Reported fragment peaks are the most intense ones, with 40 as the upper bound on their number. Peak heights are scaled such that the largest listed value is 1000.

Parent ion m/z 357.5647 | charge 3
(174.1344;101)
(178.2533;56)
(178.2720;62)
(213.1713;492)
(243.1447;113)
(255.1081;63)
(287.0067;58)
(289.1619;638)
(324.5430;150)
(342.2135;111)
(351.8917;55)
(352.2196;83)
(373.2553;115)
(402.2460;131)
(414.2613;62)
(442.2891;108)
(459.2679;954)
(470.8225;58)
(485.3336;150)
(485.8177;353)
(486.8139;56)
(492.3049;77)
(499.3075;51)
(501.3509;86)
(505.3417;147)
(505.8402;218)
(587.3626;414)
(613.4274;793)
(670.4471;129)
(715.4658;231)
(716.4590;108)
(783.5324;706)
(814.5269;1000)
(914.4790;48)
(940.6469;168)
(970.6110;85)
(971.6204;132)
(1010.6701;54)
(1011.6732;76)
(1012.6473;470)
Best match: DRLGKKVRV
Probability: 99%
Modifications: none | Chemical formula: C46H87N17O12 | Monoisotopic mass: 1069.6720 Da | Matched intensity: 64% | Bond coverage: 7 of 8 | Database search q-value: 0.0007 | Neutral mass: 1069.672 Da | Order not shown by the fragments: D1-R2
Annotation:
(174.1344;101) ?
(178.2533;56) ?
(178.2720;62) ?
(213.1713;492) ?
(243.1447;113) ?
(255.1081;63) b2-17
(287.0067;58) ?
(289.1619;638) c2
(324.5430;150) ?
(342.2135;111) ?
(351.8917;55) p-17(3+)
(352.2196;83) ?
(373.2553;115) y3
(402.2460;131) c3
(414.2613;62) ?
(442.2891;108) ?
(459.2679;954) c4
(470.8225;58) ?
(485.3336;150) z4
(485.8177;353) c8(2+)
(486.8139;56) ?
(492.3049;77) ?
(499.3075;51) ?
(501.3509;86) y4
(505.3417;147) ?
(505.8402;218) ?
(587.3626;414) c5
(613.4274;793) z5
(670.4471;129) z6
(715.4658;231) ?
(716.4590;108) ?
(783.5324;706) z7
(814.5269;1000) c7
(914.4790;48) ?
(940.6469;168) z8+1
(970.6110;85) ?
(971.6204;132) ?
(1010.6701;54) ?
(1011.6732;76) ?
(1012.6473;470) ?

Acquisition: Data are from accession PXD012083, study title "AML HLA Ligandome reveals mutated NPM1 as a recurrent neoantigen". The sample analysed here came from Homo sapiens. Cell lysis, HLA class I capture with W6/32 or HLA-DR capture with L243 on Protein A Sepharose, acetic acid elution, MWCO filtration, C18 StageTip desalting; nanoLC-MS/MS on in-house C18 columns, Orbitrap Elite (patients) or Fusion Lumos (cell lines). The sample: clinical group: acute myeloid leukemia; extract: HLA-bound peptides (immunoprecipitation). Proteolytic digestion was not part of the sample preparation. Peptides were fragmented with EThcD.